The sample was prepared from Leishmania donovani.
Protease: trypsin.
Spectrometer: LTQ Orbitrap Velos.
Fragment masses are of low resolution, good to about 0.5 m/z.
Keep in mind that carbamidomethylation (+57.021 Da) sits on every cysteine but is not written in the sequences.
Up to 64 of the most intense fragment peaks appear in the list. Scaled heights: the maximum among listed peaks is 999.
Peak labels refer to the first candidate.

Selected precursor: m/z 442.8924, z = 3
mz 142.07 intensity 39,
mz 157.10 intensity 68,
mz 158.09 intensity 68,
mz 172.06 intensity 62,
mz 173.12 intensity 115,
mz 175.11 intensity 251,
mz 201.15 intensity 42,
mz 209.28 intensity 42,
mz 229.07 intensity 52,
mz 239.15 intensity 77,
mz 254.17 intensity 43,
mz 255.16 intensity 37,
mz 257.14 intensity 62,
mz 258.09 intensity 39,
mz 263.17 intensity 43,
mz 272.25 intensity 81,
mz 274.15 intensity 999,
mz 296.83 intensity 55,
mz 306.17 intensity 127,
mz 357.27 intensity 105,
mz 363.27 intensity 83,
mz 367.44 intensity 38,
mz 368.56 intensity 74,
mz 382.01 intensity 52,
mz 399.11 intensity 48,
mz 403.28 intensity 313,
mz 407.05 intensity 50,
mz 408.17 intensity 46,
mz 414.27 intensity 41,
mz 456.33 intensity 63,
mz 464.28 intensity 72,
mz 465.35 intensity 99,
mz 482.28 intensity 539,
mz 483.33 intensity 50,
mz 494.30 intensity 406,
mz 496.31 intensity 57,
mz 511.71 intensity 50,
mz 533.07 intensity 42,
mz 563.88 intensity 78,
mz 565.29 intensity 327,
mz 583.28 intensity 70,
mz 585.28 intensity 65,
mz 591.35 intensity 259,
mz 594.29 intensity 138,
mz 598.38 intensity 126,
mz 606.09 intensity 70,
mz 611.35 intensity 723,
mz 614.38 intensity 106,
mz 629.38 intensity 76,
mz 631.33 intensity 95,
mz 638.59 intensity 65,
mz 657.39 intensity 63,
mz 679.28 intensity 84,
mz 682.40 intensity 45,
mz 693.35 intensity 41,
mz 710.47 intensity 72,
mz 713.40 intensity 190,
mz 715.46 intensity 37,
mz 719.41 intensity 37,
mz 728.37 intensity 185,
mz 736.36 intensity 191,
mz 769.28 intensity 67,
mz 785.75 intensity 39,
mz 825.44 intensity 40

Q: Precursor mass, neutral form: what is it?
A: Using (m/z − 1.00728) × 3, the mass is 1325.655 Da.

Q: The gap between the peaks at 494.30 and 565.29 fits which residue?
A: Observed 70.99, residue mass 71.04, matched to alanine (A).

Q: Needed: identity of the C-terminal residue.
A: Arginine, written R.

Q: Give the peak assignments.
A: 494.30 -> y4, 565.29 -> y5, 591.35 -> b5, 175.11 -> y1, 736.36 -> y7, 306.17 -> y2, 173.12 -> a2, 614.38 -> y11²⁺, 357.27 -> b3, 631.33 -> b6-NH3, 679.28 -> y6, 563.88 -> y10²⁺, 158.09 -> y1-NH3, 157.10 -> y1-H2O, 201.15 -> b2

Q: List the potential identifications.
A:
* VTRPHGNAGMMR, probability 99%

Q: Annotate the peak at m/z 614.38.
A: m/z 614.38 is assigned as y11²⁺, that is, the last 11 residues (TRPHGNAGMMR), charge 2+.

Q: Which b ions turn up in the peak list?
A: b2, b3 and b5.

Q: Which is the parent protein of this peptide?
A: Ribosomal protein L35Ae family protein (CGC20_21340, A0A3Q8II82), residues 107 to 118.

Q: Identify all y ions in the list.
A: y1, y2, y4, y5, y6, y7, y10 and y11.